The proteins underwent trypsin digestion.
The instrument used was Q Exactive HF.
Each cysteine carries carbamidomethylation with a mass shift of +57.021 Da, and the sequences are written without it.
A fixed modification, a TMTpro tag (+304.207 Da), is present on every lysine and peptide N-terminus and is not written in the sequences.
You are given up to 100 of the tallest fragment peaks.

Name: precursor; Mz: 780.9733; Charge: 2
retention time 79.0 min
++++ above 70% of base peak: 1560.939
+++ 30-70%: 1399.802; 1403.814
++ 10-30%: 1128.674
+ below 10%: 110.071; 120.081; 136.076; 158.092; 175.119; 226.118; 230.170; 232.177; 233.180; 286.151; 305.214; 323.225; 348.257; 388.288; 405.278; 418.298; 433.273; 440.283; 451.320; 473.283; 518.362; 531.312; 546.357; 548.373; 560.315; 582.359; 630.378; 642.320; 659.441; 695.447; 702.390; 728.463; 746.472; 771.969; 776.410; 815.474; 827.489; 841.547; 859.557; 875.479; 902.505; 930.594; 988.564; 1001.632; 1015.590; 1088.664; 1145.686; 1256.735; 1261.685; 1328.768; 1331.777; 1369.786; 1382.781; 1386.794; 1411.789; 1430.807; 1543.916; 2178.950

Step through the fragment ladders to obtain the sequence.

The precursor at m/z 780.9733 with charge 2+ has a neutral mass of 1559.932 Da.

Start at 19.018 (water plus a proton) and follow the y series from the C-terminus:
y1 175.119: +156.101 = R
y? 473.283: +298.164 = residues not identified by this step
y? 560.315: +87.032 = S
y? 702.390: +142.075 = perhaps A + A
y? 815.474: +113.084 = L/I
y? 902.505: +87.031 = S
y? 1015.590: +113.085 = L/I
y? 1128.674: +113.084 = L/I
Remainder from the last y ion to MH+: 432.27 = Q with the terminal +304.21

b ladder, read from the N-terminal end, beginning with a proton (1.007):
b1 433.273: +432.266 = Q with the terminal +304.21
b2 546.357: +113.084 = L/I
b3 659.441: +113.084 = L/I
b4 746.472: +87.031 = S
b5 859.557: +113.085 = L/I
b6 930.594: +71.037 = A
b7 1001.632: +71.038 = A
b8 1088.664: +87.032 = S
b9 1145.686: +57.022 = G
Interval from the last b ion to the full peptide (MH+ less H2O): 397.24 = residues not identified by this step

From b 1145.686, y 175.119 and the neutral mass: 241.14 = a gap (could be L/I + Q, in either order)

These singly charged ions give only part of the sequence: QLLSLAASG<241.14>R. Any L could be I.

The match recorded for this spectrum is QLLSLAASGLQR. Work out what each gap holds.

241.14 = LQ (calculated 241.143)
The whole peptide comes to 1559.932 Da, against 1559.932 measured.

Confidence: 99%
Interpreted peaks: 175.119 y1, 473.283 y4, 560.315 y5, 702.390 y7, 815.474 y8, 902.505 y9, 1015.590 y10, 1128.674 y11, 433.273 b1, 546.357 b2, 659.441 b3, 746.472 b4, 859.557 b5, 930.594 b6, 1001.632 b7, 1088.664 b8, 1145.686 b9, 158.092 y1-NH3, 286.151 y2-NH3, 728.463 b4-H2O, 841.547 b5-H2O, 405.278 a1, 518.362 a2, 771.969 parent-H2O^2, 1560.939 parent, 305.214 tag ion